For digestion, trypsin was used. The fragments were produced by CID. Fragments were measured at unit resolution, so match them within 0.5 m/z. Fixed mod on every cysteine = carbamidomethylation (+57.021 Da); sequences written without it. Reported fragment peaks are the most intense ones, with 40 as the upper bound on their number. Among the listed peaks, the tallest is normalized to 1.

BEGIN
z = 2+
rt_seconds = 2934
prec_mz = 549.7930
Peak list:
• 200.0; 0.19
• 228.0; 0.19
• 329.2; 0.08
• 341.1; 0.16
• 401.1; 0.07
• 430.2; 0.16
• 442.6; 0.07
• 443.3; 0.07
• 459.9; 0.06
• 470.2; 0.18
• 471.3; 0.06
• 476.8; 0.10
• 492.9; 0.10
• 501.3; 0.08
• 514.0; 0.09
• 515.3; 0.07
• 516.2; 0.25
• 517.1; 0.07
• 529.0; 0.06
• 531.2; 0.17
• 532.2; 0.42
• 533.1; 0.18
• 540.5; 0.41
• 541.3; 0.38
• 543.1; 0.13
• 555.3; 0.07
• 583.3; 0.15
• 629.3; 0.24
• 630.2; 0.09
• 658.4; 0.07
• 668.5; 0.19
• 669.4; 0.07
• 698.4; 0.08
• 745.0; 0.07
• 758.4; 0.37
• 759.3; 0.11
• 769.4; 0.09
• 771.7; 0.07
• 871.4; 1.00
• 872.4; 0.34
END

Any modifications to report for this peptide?
The answer is no.

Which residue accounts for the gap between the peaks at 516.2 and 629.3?
The gap equals 113.1 and corresponds to leucine or isoleucine (L/I), which has a residue mass of 113.1.

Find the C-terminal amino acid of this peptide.
R, arginine.

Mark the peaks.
{"y3": 401.1, "y4": 516.2, "y5": 629.3, "y6": 758.4, "y7": 871.4, "y8++": 492.9, "b2": 228.0, "b3": 341.1, "b4": 470.2, "b5": 583.3, "b6": 698.4, "a2": 200.0, "a5": 555.3, "p-H2O++": 540.5, "b4 M+1": 471.3, "y4 M+1": 517.1, "y5 M+1": 630.2, "y6 M+1": 759.3, "y7 M+1": 872.4}

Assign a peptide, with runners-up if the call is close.
#1 NILEIDPER (near certain, 99%)

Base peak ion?
Ion: y7. m/z: 871.4. Corresponds to the last 7 residues (LEIDPER), charge 1+.

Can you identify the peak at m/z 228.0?
The signal at m/z 228.0 corresponds to b2, namely the first 2 residues (NI), charge 1+.

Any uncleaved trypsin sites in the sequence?
No, none.

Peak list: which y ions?
y3, y4, y5, y6, y7 and y8.